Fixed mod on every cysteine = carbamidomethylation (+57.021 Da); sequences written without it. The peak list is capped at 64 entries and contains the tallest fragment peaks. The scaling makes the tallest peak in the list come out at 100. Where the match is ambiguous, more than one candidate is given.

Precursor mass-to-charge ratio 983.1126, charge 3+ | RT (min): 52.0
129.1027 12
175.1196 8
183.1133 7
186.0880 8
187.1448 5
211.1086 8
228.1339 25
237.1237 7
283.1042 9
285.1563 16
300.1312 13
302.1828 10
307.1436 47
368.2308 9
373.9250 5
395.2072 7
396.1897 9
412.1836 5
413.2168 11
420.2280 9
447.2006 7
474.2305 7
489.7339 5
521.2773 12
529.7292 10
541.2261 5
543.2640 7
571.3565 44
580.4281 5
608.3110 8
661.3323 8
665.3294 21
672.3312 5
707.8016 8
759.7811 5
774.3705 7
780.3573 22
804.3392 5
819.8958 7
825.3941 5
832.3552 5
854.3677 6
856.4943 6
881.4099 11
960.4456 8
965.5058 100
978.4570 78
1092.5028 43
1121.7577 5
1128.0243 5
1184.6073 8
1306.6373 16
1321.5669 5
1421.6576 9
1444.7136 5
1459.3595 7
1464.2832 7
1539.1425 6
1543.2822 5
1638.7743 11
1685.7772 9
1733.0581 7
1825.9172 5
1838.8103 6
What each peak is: 978.4570 y9; 307.1436 y2; 1092.5028 y10; 228.1339 b2; 780.3573 y7; 665.3294 y6; 285.1563 b3; 1306.6373 y12; 300.1312 int. NGQ; 521.2773 y4; 129.1027 y1-H2O; 881.4099 y8; 413.2168 b4; 420.2280 y3; 1421.6576 y13; 396.1897 b4-NH3; 1685.7772 y15; 960.4456 y9-H2O; 186.0880 int. GQ; 608.3110 y5; 211.1086 b2-NH3; 661.3323 b6; 395.2072 b4-H2O; 447.2006 int. NGQF; 543.2640 b5-NH3; 1838.8103 b17-NH3; 489.7339 y9^2+
Leading candidate: INGQFTDADDGKTYDTINPTDGSTICK
Confidence: 99%
Modifications: only the fixed ones
Molecular formula: C123H191N33O49S
Precursor mass error: -1.0 ppm
Matched intensity: 54%
Bonds covered: 16 of 26
Protein match: Mitochondrial 10-formyltetrahydrofolate dehydrogenase (ALDH1L2, Q3SY69)
Order not shown by the fragments: I1-N2, F5-T6, D7-K12, T13-Y14, T16-I17, C26-K27

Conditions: The biological source of the sample is Homo sapiens. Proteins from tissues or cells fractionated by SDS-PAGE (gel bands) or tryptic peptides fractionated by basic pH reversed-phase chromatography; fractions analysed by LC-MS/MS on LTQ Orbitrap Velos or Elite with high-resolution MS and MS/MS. Sample conditions: clinical group: histologically normal; time: adult; material: pancreas; extract: basic reversed-phase peptide fractionation; method: basic reversed-phase fractionation, LTQ Orbitrap Elite; fraction: 02. Fragmentation: HCD.